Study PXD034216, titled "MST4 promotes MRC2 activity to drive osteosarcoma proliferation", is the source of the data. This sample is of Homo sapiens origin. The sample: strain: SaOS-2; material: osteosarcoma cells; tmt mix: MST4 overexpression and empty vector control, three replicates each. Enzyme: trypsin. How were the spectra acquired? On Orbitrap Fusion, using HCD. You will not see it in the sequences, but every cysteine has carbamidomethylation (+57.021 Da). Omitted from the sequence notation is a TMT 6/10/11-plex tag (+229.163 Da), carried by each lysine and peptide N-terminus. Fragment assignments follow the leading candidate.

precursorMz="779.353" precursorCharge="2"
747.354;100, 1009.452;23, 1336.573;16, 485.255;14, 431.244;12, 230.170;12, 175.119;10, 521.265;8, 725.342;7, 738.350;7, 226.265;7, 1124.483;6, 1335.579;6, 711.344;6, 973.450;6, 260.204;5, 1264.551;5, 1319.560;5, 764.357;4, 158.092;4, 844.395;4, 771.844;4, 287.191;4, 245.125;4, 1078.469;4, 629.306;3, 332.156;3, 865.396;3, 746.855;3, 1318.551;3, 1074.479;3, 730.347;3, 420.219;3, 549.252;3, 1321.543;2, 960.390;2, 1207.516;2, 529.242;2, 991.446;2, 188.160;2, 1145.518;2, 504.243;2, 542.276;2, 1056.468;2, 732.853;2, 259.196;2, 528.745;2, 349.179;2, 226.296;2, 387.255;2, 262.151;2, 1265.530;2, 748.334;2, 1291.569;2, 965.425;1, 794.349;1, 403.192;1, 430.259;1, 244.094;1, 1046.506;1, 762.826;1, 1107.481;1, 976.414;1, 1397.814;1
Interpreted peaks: y1-NH3+ (158.092), y1+ (175.119), intact tag (230.170), y2-NH3+ (245.125), a1+ (259.196), y2+ (262.151), b1+ (287.191), y3-NH3+ (332.156), y3+ (349.179), y4-NH3+ (403.192), y4+ (420.219), b3-CH4SO+ (485.255), y5-NH3+ (504.243), y5+ (521.265), b4-CH4SO+ (542.276), b3+ (549.252), b5-CH4SO+ (629.306), parent-CH4SO++ (747.354), y7+ (764.357), b6+ (794.349), b7-CH4SO+ (844.395), y8+ (865.396), y10-H2O+ (991.446), y10+ (1009.452), y11+ (1124.483), b10-CH4SO+ (1145.518), y12-CH4SO+ (1207.516)
Sequence: GM[Oxidation]DGSTNETASSR (0.99)
Elemental formula: C56[13C]4H101N18[15N]O27S
Theoretical neutral mass: 1556.6940 Da
Bond coverage: 10 of 12
Observed mass: 1556.691 Da